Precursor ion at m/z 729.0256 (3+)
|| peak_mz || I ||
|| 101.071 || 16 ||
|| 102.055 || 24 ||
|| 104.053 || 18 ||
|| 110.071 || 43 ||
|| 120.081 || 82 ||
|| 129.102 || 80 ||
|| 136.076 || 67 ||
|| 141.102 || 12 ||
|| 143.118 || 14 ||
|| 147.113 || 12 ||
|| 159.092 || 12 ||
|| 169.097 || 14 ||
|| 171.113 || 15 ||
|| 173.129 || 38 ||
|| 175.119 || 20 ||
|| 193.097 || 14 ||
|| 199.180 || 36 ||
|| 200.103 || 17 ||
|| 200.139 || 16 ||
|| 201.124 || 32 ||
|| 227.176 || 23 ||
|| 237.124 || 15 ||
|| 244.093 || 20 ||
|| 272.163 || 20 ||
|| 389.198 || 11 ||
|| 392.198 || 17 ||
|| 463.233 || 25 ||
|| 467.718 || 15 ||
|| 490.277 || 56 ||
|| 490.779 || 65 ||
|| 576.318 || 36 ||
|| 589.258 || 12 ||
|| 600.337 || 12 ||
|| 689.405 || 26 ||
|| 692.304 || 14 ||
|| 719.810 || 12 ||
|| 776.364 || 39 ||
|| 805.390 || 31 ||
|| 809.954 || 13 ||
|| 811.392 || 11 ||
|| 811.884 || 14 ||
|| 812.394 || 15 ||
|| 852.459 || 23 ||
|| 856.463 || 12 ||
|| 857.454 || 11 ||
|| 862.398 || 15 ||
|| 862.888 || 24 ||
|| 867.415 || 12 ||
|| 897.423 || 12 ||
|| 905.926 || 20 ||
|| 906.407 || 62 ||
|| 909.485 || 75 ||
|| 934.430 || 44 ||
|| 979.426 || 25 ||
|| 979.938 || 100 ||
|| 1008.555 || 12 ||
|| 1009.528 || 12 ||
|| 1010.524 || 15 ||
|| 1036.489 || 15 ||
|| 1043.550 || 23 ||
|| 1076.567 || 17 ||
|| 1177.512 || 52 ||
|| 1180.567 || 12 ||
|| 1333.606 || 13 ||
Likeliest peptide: MTRTDSLEAGDVGYIIANMK
Probability correct: 0.99
Modifications: none
Chemical formula: C92H153N25O32S2
Calculated mass: 2184.0555 Da
Precursor mass error: -0.2 ppm
Explained intensity: 37%
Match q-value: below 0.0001
Source protein: Elongation factor 4 (lepA, B2UQX7)
Residues: 246-265
Measured neutral mass: 2184.055 Da
Residues the ladder does not order: M1-R3, T4-S6, A9-D11, N18-M19
Fragment matches: 102.055 Imm-E, 104.053 Imm-M, 129.102 y1-H2O, 136.076 Imm-Y, 147.113 y1, 244.093 int. AGD, 389.198 b3, 392.198 y3, 463.233 y4, 467.718 b8²⁺, 576.318 y5, 589.258 b11²⁺, 689.405 y6, 692.304 b6, 805.390 b7, 852.459 y7, 909.485 y8, 934.430 b8, 1008.555 y9, 1177.512 b11, 1333.606 b13

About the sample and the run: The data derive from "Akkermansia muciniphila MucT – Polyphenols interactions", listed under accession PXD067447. Taxonomy: Akkermansia muciniphila ATCC BAA-835. The digest was prepared with trypsin. MS instrument: Orbitrap Exploris 480 | fragmentation: HCD.